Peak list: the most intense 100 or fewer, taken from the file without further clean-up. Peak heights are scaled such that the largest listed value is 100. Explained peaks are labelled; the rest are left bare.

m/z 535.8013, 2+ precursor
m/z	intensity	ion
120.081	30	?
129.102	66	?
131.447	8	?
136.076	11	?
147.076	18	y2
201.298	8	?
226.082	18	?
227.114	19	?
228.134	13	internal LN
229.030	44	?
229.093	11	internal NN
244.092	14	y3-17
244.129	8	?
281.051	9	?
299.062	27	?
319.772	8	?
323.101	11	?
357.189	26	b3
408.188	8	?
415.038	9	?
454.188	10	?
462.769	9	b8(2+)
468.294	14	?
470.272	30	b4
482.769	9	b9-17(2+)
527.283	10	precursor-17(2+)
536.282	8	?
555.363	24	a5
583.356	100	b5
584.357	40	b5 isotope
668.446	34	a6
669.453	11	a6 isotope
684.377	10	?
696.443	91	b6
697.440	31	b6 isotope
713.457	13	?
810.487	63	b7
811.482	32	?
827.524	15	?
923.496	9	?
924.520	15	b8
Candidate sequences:
1. (ac)-ASRLLLNNGA, confident, 99%
Intensity explained: 58%
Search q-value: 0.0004
Protein: Aldo-keto reductase family 1 member B1 (AKR1B1, P15121)
Taxon: Homo sapiens
Stretches of unproven order: A1-R3, G9-A10

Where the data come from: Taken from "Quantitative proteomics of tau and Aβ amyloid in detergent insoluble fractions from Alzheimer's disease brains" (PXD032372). The sample originates from Homo sapiens. The proteins were cleaved with Lys-N. Fragmentation by HCD; spectra measured on Orbitrap Eclipse.